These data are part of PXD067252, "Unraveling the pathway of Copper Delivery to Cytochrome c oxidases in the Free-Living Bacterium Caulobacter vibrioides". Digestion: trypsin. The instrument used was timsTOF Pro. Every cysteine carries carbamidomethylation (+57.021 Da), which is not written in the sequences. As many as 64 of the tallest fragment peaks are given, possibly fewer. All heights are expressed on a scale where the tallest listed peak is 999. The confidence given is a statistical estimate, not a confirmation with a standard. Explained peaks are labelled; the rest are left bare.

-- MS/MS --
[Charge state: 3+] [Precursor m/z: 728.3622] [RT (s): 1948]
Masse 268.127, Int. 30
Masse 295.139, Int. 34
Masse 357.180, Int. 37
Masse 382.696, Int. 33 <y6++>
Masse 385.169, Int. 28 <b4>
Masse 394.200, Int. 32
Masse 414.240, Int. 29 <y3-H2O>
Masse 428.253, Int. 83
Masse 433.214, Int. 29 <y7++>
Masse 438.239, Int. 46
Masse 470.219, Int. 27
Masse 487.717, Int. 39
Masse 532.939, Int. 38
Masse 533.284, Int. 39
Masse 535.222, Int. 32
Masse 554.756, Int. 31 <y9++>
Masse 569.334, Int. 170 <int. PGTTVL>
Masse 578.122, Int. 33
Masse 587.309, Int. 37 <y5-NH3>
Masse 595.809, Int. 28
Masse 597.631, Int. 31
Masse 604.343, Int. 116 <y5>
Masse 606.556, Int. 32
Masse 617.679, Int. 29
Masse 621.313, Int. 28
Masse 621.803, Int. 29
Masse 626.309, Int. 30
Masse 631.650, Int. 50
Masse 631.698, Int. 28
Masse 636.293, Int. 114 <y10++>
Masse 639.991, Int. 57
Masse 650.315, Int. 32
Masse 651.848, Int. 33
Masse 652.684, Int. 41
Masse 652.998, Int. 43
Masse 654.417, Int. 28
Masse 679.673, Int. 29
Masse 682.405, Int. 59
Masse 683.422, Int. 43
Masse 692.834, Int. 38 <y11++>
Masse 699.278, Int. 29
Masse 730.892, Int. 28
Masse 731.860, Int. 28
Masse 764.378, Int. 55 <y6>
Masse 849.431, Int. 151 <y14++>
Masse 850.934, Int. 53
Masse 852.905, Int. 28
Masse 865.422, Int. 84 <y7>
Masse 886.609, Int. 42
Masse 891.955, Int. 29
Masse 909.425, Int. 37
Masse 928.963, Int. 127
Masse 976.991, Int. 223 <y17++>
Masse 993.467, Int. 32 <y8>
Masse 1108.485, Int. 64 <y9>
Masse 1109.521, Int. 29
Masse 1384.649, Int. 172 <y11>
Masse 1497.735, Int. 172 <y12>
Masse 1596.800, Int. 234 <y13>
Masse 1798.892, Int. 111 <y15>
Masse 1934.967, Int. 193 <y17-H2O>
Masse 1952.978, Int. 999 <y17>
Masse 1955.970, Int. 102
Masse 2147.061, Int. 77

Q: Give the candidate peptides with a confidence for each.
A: ETPGTTVLLYDQTCATEKR
ID confidence: 0.99
Not ruled out: none